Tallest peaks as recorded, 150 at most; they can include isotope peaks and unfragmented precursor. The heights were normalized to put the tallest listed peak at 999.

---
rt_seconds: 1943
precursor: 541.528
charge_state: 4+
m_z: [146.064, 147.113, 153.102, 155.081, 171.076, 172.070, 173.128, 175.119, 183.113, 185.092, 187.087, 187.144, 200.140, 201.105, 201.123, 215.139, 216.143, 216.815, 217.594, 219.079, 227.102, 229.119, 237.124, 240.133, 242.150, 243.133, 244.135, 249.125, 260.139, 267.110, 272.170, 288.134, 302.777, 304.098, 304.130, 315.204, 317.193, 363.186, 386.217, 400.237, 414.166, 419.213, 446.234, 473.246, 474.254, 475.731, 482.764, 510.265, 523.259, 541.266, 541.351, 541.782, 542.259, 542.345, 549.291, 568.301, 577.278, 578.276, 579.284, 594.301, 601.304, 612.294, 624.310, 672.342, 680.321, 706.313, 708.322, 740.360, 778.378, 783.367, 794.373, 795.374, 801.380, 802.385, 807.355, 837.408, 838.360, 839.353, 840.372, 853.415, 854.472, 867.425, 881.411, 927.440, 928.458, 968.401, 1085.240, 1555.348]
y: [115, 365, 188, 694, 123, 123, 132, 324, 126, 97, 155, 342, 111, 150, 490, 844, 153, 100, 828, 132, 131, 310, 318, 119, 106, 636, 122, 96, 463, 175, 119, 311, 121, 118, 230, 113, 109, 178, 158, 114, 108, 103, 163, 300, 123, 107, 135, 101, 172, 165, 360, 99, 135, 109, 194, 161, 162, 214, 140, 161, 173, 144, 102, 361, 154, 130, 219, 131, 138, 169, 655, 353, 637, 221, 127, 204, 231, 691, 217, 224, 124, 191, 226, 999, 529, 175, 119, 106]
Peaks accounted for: 175.119 y1 +R, 386.217 y3 +PN, 473.246 y4 +S, 237.124 y4^2, 601.304 y5 +Q, 672.342 y6 +A, 801.380 y7 +E, 482.764 b8^2, 568.301 b10^2 +GN, 783.367 y7-H2O, 260.139 b4-NH3^2, 837.408 b15-NH3^2, 474.254 y4 isotope, 802.385 y7 isotope
What it could be:
* HRIELTVDGNQVEAQSPNR, probability 0.90
Modifications: none
Elemental formula: C89H147N31O32
Share of listed intensity explained: 18%
Stretches of unproven order: H1-D8, G9-N10, Q11-V12, P17-N18

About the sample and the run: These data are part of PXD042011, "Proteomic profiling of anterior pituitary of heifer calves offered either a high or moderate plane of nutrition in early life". Sample: Bos taurus. Sample details: material: anterior pituitary; time: 21 weeks of age. Peptides were produced with trypsin as the protease. The instrument in this experiment was Q Exactive HF; ions were fragmented by HCD.